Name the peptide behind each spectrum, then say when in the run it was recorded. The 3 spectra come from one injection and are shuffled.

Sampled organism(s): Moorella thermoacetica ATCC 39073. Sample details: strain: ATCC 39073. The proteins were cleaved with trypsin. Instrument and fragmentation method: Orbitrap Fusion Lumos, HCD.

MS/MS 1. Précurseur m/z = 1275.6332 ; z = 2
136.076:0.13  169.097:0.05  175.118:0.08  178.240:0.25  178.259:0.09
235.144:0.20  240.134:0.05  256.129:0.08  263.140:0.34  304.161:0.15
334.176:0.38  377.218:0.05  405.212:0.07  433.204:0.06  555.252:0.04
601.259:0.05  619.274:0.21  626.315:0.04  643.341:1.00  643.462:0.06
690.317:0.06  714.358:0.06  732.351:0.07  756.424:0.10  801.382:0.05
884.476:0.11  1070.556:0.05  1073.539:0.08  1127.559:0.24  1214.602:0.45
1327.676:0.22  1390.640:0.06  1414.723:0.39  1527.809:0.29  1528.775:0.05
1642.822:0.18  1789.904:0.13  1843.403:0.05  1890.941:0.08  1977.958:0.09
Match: YVAAPASTFDLSLSGGEQIPIEER
Probability correct: 0.90
Ions assigned: 136.076 [imm Y], 169.097 [int. AP], 175.118 [y1], 235.144 [a2], 240.134 [int. AAP], 256.129 [int. PAS], 263.140 [b2], 304.161 [y2], 334.176 [b3], 377.218 [a4], 405.212 [b4], 433.204 [y3], 619.274 [int. PASTFD], 626.315 [y5-NH3], 643.341 [y5], 756.424 [y6], 884.476 [y7], 1070.556 [y9], 1073.539 [y20++], 1127.559 [y10], 1214.602 [y11], 1327.676 [y12], 1414.723 [y13], 1527.809 [y14], 1642.822 [y15], 1789.904 [y16], 1890.941 [y17], 1977.958 [y18]
RT: 96.6 min

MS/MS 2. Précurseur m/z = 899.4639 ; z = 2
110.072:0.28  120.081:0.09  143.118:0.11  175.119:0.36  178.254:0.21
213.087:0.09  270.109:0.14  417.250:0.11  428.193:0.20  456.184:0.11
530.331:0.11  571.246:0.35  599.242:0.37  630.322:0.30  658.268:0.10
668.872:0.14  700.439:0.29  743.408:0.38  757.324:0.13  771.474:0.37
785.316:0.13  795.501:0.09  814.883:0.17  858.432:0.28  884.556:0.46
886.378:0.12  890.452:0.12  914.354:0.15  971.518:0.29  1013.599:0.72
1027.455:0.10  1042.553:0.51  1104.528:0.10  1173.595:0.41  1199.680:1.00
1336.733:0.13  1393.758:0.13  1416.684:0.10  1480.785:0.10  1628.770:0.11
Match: DTTSGHWELAGLILER
Probability correct: 0.99
Ions assigned: 110.072 [imm H], 175.119 [y1], 417.250 [y3], 530.331 [y4], 571.246 [a6], 599.242 [b6], 668.872 [y11++], 700.439 [y6], 757.324 [a7], 771.474 [y7], 785.316 [b7], 884.556 [y8], 890.452 [p-H2O++], 914.354 [b8], 1013.599 [y9], 1027.455 [b9], 1199.680 [y10], 1336.733 [y11], 1393.758 [y12], 1480.785 [y13]
RT: 97.3 min

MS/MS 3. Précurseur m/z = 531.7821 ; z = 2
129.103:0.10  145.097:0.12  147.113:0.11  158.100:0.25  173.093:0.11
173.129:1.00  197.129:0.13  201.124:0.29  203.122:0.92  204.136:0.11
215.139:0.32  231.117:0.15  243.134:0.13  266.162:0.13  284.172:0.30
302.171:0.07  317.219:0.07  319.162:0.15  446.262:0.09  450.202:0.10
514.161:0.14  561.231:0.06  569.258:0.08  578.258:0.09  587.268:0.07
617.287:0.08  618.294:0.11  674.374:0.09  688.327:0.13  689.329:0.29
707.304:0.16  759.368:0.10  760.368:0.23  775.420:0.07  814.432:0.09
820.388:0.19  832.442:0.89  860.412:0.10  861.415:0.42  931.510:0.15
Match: MVGTIDEAVK
Probability correct: 0.99
Ions assigned: 129.103 [y1-H2O], 147.113 [y1], 203.122 [a2], 231.117 [b2], 317.219 [y3], 446.262 [y4], 674.374 [y6], 775.420 [y7], 814.432 [y8-H2O], 832.442 [y8], 931.510 [y9]
RT: 33.6 min